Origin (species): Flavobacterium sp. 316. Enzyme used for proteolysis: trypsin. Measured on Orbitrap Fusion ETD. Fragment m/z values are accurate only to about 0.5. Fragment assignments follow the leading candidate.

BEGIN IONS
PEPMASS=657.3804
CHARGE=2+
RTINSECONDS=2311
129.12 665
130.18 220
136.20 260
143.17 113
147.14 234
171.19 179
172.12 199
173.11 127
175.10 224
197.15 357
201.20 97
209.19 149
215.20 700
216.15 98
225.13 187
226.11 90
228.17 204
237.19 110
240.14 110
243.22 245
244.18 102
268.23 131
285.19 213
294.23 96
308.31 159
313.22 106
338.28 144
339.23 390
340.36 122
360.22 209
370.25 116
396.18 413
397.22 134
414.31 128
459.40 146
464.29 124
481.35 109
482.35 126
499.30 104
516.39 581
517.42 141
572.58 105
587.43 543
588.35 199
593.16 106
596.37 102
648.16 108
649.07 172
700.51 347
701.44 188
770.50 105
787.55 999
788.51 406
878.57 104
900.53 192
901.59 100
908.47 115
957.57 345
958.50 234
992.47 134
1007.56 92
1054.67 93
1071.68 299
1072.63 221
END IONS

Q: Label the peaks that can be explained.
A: 129.12 = y1-H2O | 147.14 = y1 | 215.20 = a2 | 225.13 = b2-H2O | 243.22 = b2 | 294.23 = y6^2 | 339.23 = b3-H2O | 360.22 = y3 | 396.18 = b4-H2O | 414.31 = b4 | 459.40 = y4 | 499.30 = a5 | 516.39 = y5 | 517.42 = y5+i | 587.43 = y6 | 588.35 = y6+i | 596.37 = b6-H2O | 700.51 = y7 | 701.44 = y7+i | 770.50 = y8-NH3 or a8 | 787.55 = y8 | 788.51 = y8+i | 900.53 = y9 | 901.59 = y9+i | 957.57 = y10 | 958.50 = y10+i | 1054.67 = y11-NH3 | 1071.68 = y11 | 1072.63 = y11+i

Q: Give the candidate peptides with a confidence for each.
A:
1. ELNGLSLAGVGRK [near certain]

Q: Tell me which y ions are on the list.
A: y1, y3, y4, y5, y6, y7, y8, y9, y10 and y11.

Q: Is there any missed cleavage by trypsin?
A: Yes, 1; the enzyme did not cut after R12.

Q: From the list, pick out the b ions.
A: b2 and b4.

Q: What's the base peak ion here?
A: m/z 787.55 is y8: the last 8 residues (SLAGVGRK), charge 1+.